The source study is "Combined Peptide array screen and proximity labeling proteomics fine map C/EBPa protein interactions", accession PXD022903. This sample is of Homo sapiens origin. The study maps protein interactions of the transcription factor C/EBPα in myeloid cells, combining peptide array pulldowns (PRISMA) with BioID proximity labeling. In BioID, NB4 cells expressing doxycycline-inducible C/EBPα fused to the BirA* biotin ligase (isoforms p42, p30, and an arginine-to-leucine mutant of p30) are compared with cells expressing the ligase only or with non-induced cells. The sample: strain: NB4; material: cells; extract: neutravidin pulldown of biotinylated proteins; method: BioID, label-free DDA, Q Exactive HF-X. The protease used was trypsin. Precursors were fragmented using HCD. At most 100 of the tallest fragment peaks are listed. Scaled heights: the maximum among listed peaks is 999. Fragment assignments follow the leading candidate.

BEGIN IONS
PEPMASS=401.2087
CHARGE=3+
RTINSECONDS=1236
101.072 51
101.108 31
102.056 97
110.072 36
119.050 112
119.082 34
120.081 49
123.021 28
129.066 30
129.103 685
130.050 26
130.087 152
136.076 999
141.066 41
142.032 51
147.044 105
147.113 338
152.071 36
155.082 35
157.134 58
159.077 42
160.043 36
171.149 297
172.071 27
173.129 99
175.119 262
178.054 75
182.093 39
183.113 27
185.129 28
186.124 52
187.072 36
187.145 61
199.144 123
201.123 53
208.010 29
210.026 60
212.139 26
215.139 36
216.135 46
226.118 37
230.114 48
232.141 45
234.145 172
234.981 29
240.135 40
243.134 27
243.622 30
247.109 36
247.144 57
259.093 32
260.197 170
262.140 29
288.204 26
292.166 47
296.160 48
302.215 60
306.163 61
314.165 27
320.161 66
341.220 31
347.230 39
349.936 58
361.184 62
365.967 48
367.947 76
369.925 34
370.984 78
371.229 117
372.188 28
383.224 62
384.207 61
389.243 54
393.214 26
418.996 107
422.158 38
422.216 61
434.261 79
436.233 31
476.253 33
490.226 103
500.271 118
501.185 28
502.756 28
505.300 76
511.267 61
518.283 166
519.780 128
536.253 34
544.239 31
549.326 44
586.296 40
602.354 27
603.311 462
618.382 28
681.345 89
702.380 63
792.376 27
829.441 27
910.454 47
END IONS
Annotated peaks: imm Q at 101.072, imm K at 101.108, imm E at 102.056, y1-H2O at 129.103, y1-NH3 at 130.087, imm Y at 136.076, y1 at 147.113, y2 at 260.197, b2 at 292.166, y3-H2O at 371.229, y3 at 389.243, b3 at 393.214, int. YEE at 422.158, y4-H2O at 500.271, y8-NH3++ at 511.267, y4 at 518.283, y8++ at 519.780, y5 at 681.345, y6-NH3 at 792.376, y7 at 910.454
Best hit: YKTQYEELK
Conf.: secure
Other contenders: none
Elemental formula: C55H84N12O18
Monoisotopic mass: 1200.6027 Da
Share of listed intensity explained: 42%
Bond coverage: 8 of 8
Species: Homo sapiens
Precursor neutral mass: 1200.604 Da